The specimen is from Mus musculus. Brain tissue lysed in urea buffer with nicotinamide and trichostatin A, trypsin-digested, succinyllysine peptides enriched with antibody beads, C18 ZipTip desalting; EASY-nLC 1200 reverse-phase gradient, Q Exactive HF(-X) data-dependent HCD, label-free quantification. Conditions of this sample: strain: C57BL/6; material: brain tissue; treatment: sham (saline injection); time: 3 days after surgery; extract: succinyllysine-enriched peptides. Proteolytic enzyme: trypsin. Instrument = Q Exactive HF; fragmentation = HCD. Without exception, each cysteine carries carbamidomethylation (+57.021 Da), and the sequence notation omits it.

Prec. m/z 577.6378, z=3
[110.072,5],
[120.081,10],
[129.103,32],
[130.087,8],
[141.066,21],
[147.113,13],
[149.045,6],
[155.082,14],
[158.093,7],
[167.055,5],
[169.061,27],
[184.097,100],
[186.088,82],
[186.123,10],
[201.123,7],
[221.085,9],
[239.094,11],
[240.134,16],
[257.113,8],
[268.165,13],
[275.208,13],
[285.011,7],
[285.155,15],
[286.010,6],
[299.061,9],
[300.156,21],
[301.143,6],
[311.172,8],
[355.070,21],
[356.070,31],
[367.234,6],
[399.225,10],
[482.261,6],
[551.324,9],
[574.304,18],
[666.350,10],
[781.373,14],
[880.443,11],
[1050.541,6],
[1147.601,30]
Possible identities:
1. ANVAK[Succinyl]PGLVDDFEKK (confidence 0.99)
Monoisotopic mass: 1729.8887 Da
Error: +1.7 ppm
Explained intensity: 57%
Cleavages seen: 10 of 14
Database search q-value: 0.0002
From protein: ATP synthase peripheral stalk subunit d, mitochondrial (Atp5pd, Q9DCX2)
Location: 59-73
Order not fixed by the main ion series: A1-N2, A4-K5, G7-L8, F12-E13
Peak annotations:
- 147.11: y1+
- 275.21: y2+
- 551.32: y4+
- 666.35: y5+
- 781.37: y6+
- 880.44: y7+
- 1050.54: y9+
- 1147.60: y10+
- 574.30: y10++
- 186.09: b2+
- 285.16: b3+
- 129.10: y1-H2O+
- 130.09: y1-NH3+
- 169.06: b2-NH3+
- 158.09: a2+
- 155.08: internal-PG
- 268.17: internal-PGL
- 300.16: internal-AK[Succinyl]
- 367.23: internal-PGLV
- 399.23: internal-VAK[Succinyl]
- 482.26: internal-PGLVD
- 120.08: Imm-F